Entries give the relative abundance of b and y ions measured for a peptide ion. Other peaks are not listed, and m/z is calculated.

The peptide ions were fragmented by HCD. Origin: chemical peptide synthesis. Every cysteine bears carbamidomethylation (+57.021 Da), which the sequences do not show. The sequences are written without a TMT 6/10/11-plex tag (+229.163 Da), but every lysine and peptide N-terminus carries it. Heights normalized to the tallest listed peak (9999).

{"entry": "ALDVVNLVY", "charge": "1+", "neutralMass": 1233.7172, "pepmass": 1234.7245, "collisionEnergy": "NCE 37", "peak_list": [[301.207, 1300, "b1"], [414.291, 800, "b2"], [529.318, 9999, "b3"], [628.387, 3601, "b4"], [727.455, 2099, "b5"], [841.498, 3300, "b6"], [954.582, 700, "b7"], [1053.651, 100, "b8"]]}

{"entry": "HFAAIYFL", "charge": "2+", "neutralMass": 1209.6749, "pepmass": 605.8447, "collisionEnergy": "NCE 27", "peak_list": [[132.102, 400, "y1"], [279.170, 6498, "y2"], [328.690, 3999, "b4²⁺"], [367.229, 300, "b1"], [385.232, 9999, "b5²⁺"], [442.234, 800, "y3"], [466.763, 6298, "b6²⁺"], [514.298, 300, "b2"], [540.297, 700, "b7²⁺"], [585.335, 800, "b3"], [656.372, 4799, "b4"], [769.456, 9599, "b5"], [932.519, 6401, "b6"], [1079.588, 400, "b7"]]}

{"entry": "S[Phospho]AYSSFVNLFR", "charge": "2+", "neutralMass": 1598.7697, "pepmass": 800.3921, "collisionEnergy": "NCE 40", "peak_list": [[175.119, 9999, "y1"], [322.187, 1600, "y2"], [397.169, 2500, "b1"], [435.271, 1000, "y3"], [549.314, 800, "y4"], [648.383, 900, "y5"], [795.451, 1300, "y6"], [882.483, 2099, "y7"], [969.515, 3601, "y8"], [1132.579, 2300, "y9"], [1165.513, 900, "b8"], [1203.616, 2500, "y10"]]}

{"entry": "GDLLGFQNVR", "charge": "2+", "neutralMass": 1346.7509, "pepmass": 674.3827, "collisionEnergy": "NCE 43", "peak_list": [[175.119, 6801, "y1"], [274.187, 1400, "y2"], [287.192, 1100, "b1"], [388.230, 800, "y3"], [402.219, 9999, "b2"], [515.303, 4499, "b3"], [628.387, 2700, "b4"], [663.357, 300, "y5"], [685.408, 5600, "b5"], [720.379, 1100, "y6"], [832.477, 1400, "b6"], [833.463, 1100, "y7"], [946.547, 2300, "y8"], [960.535, 600, "b7"], [1061.574, 300, "y9"], [1074.578, 400, "b8"]]}

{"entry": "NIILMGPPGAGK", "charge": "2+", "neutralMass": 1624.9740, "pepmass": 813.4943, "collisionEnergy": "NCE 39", "peak_list": [[344.213, 8197, "b1"], [376.276, 1800, "y1"], [378.234, 800, "y6²⁺"], [433.297, 3000, "y2"], [457.297, 9599, "b2"], [504.334, 1000, "y3"], [561.356, 1100, "y4"], [570.381, 9999, "b3"], [658.409, 4099, "y5"], [683.465, 7597, "b4"], [755.461, 7797, "y6"], [812.483, 7201, "y7"], [814.506, 3000, "b5"], [871.527, 2800, "b6"], [943.523, 3401, "y8"], [1056.607, 2099, "y9"], [1122.654, 100, "b9"], [1169.691, 1100, "y10"], [1193.691, 100, "b10"], [1282.775, 300, "y11"]]}

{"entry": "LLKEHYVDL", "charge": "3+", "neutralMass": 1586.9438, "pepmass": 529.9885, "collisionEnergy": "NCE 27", "peak_list": [[132.102, 290, "y1"], [247.129, 1305, "y2"], [346.197, 580, "y3"], [407.302, 290, "b3²⁺"], [471.823, 1884, "b4²⁺"], [509.261, 290, "y4"], [540.352, 9999, "b5²⁺"], [621.884, 3768, "b6²⁺"], [671.418, 1305, "b7²⁺"], [728.932, 724, "b8²⁺"]]}

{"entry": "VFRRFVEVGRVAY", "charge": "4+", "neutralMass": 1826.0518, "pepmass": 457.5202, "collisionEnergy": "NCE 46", "peak_list": [[182.081, 9999, "y1"], [253.118, 2253, "y2"], [263.508, 2676, "b4³⁺"], [312.531, 704, "b5³⁺"], [316.708, 1691, "b3²⁺"], [329.239, 6899, "b1"], [345.554, 845, "b6³⁺"], [388.568, 5634, "b7³⁺"], [394.758, 1971, "b4²⁺"], [440.598, 2676, "b9³⁺"], [476.307, 2676, "b2"], [492.631, 704, "b10³⁺"], [508.288, 986, "y4"], [565.309, 9154, "y5"], [582.348, 4084, "b7²⁺"], [632.408, 1691, "b3"], [660.393, 6620, "b9²⁺"], [664.378, 5351, "y6"], [793.420, 2394, "y7"]]}

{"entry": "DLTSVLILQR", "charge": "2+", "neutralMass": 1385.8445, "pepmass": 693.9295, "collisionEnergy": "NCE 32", "peak_list": [[175.119, 7299, "y1"], [303.178, 900, "y2"], [345.197, 6699, "b1"], [416.262, 1400, "y3"], [458.281, 3000, "b2"], [529.346, 900, "y4"], [559.329, 2099, "b3"], [642.430, 1400, "y5"], [646.361, 2099, "b4"], [741.498, 1000, "y6"], [745.429, 6201, "b5"], [828.530, 2500, "y7"], [858.513, 9999, "b6"], [929.578, 3999, "y8"], [971.597, 7499, "b7"], [1042.662, 5400, "y9"], [1084.682, 3000, "b8"], [1212.740, 1600, "b9"]]}

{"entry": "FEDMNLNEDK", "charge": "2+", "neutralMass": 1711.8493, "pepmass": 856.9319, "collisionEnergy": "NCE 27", "peak_list": [[376.276, 9999, "y1"], [377.239, 1500, "b1"], [491.303, 1899, "y2"], [506.281, 1800, "b2"], [620.345, 800, "y3"], [621.308, 6899, "b3"], [734.388, 1500, "y4"], [752.349, 1000, "b4"], [847.472, 1400, "y5"], [866.392, 1100, "b5"], [961.515, 1000, "y6"], [979.476, 900, "b6"], [1092.556, 3701, "y7"], [1207.583, 800, "y8"], [1222.561, 400, "b8"], [1336.625, 700, "y9"], [1337.588, 2900, "b9"]]}

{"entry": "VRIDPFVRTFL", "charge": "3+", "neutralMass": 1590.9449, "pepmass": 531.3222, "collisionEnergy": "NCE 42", "peak_list": [[132.102, 100, "y1"], [243.174, 1899, "b2²⁺"], [279.170, 100, "y2"], [299.716, 200, "b3²⁺"], [329.239, 400, "b1"], [357.229, 9999, "b4²⁺"], [405.755, 200, "b5²⁺"], [479.290, 500, "b6²⁺"], [485.340, 200, "b2"], [528.824, 200, "b7²⁺"], [536.319, 200, "y4"], [635.388, 400, "y5"], [713.451, 200, "b4"], [782.456, 200, "y6"], [879.509, 2099, "y7"]]}